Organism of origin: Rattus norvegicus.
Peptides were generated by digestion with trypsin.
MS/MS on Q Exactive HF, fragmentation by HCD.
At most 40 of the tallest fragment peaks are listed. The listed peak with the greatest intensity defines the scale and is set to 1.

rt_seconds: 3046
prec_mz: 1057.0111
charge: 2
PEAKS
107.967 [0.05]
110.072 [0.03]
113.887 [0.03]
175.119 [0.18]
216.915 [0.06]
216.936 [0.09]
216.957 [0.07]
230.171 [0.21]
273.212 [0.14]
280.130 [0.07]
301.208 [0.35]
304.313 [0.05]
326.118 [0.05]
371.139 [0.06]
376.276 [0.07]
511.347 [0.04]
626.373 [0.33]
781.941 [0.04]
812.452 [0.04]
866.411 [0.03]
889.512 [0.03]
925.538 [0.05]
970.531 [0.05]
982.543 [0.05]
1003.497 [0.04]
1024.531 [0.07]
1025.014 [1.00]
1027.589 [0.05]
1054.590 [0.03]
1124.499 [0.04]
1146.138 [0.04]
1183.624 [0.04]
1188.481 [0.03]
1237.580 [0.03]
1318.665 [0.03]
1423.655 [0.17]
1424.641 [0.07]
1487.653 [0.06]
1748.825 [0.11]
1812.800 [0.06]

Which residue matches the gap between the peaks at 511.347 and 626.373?
Gap 115.026: aspartate (D), residue mass 115.027.

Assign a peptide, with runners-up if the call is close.
- [+229.1629]-APIDWIEEYTTGM[+15.9949]ADR, probability 0.99

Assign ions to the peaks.
y1 175.119
y10 1188.481
y12 1487.653
b1 301.208
b3 511.347
b4 626.373
b5 812.452
b6 925.538
b7 1054.590
b8 1183.624
y11-CH4SO 1237.580
y12-CH4SO 1423.655
y15-CH4SO 1748.825
a1 273.212
precursor-CH4SO++ 1025.014
tag ion 230.171

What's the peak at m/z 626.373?
The m/z 626.373 peak is b4, meaning the first 4 residues (APID), charge 1+.

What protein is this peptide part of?
Alpha-1,3/1,6-mannosyltransferase ALG2 (Alg2, A6KJG8), residues 157 to 172.